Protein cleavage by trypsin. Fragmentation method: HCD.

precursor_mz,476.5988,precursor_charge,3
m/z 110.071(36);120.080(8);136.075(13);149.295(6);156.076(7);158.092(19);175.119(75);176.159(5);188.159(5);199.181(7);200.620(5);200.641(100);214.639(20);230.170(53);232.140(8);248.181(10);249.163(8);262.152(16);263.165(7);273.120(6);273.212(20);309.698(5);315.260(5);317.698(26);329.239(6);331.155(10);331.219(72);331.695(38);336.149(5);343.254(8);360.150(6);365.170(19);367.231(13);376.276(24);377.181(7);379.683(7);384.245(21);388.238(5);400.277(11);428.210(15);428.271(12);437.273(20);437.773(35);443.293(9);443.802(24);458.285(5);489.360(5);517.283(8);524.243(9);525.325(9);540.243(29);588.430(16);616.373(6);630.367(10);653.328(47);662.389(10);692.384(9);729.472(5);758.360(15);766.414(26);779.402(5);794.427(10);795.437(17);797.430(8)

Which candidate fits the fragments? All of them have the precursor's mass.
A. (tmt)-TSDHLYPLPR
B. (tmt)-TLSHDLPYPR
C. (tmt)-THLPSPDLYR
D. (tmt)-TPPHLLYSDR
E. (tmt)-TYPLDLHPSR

D

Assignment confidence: 0.99
Peak annotations:
| m/z | ion |
|---|---|
| 110.071 | Imm-H |
| 136.075 | Imm-Y |
| 158.092 | y1-NH3+ |
| 175.119 | y1+ |
| 230.170 | cleaved tag |
| 273.120 | y2-NH3+ |
| 331.219 | b1+ |
| 331.695 | b4++ |
| 360.150 | y3-NH3+ |
| 377.181 | y3+ |
| 388.238 | b5++ |
| 400.277 | a2+ |
| 428.271 | b2+ |
| 525.325 | b3+ |
| 540.243 | y4+ |
| 653.328 | y5+ |
| 662.389 | b4+ |
| 766.414 | y6+ |